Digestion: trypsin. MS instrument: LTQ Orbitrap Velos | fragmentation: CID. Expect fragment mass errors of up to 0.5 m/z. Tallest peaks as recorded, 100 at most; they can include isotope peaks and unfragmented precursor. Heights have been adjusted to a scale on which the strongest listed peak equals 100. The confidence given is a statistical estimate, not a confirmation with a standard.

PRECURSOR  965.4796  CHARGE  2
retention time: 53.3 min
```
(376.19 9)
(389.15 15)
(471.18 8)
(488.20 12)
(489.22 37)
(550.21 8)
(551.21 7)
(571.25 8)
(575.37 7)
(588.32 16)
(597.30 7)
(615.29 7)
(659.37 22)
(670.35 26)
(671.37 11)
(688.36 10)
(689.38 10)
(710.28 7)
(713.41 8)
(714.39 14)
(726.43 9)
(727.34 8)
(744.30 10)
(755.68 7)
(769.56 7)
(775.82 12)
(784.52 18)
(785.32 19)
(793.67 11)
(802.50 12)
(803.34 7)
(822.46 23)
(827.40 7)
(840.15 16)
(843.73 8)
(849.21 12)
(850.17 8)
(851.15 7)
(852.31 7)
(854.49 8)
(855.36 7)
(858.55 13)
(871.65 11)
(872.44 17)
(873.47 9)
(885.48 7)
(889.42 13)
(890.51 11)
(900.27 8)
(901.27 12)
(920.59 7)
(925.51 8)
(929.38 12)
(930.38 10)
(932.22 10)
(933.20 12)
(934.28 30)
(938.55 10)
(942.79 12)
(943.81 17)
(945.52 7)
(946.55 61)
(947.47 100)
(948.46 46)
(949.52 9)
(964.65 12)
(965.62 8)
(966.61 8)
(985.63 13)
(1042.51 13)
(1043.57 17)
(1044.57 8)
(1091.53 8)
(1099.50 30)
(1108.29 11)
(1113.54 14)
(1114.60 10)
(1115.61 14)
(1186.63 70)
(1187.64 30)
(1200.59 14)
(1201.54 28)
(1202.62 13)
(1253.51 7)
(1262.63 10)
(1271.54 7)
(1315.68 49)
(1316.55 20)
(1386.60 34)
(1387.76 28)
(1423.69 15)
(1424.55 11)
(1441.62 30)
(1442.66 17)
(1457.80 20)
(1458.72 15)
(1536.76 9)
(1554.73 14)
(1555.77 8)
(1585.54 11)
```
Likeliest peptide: GTSVQAAESNYYAVLTQK 0.99
Molecular formula: C84H132N22O30
Monoisotopic mass: 1928.9480 Da
Error: -1.7 ppm
Intensity explained: 39%
Cleavages seen: 11 of 17
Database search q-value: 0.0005
Order not fixed by the main ion series: G1-Q5, T16-K18
Peak identities: 376.19 is y3 | 489.22 is y4 | 588.32 is y5 | 659.37 is y6 | 822.46 is y7 | 985.63 is y8 | 1099.50 is y9 | 1186.63 is y10 | 1315.68 is y11 | 1386.60 is y12 | 1457.80 is y13 | 615.29 is b7 | 744.30 is b8 | 945.52 is b10 | 1108.29 is b11 | 1271.54 is b12 | 1441.62 is b14 | 1554.73 is b15 | 471.18 is y4-H2O | 571.25 is y5-NH3 | 597.30 is b7-H2O | 726.43 is b8-H2O | 1091.53 is b11-NH3 | 1253.51 is b12-H2O | 1423.69 is b14-H2O | 1536.76 is b15-H2O | 1187.64 is y10 isotope | 1316.55 is y11 isotope | 1387.76 is y12 isotope | 1442.66 is b14 isotope | 1458.72 is y13 isotope | 1555.77 is b15 isotope